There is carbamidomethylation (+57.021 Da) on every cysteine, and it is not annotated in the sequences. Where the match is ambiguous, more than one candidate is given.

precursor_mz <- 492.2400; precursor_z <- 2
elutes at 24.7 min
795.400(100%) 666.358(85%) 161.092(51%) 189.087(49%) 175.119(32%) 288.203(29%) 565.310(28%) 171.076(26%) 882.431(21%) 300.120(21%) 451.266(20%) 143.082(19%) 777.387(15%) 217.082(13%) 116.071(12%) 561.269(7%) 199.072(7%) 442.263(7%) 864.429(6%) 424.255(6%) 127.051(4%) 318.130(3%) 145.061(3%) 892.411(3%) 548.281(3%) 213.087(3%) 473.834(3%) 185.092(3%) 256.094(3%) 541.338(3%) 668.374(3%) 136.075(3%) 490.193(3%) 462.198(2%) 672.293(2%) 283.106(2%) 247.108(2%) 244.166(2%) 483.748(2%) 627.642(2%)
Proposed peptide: TSETNYIR
Assignment confidence: 90%
Formula: C41H66N12O16
Theoretical neutral mass: 982.4720 Da
Precursor mass error: -6.6 ppm
Explained intensity: 84%
Protein match: Beta,beta-carotene 15,15'-dioxygenase (BCO1, Q9HAY6)
Location: 138-145
Species: Homo sapiens
Neutral mass: 982.465 Da
Order taken from the database: none
Peak annotations: y1 175.119, y2 288.203, y3 451.266, y4 565.310, y5 666.358, y6 795.400, y7 882.431, b2 189.087, b3 318.130, y4-NH3 548.281, y6-H2O 777.387, y7-H2O 864.429, b2-H2O 171.076, b3-H2O 300.120, a2 161.092, internal-SE-H2O 199.072, internal-SE 217.082, immonium Y 136.075

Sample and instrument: Organism(s): Homo sapiens. Acquired with HCD fragmentation.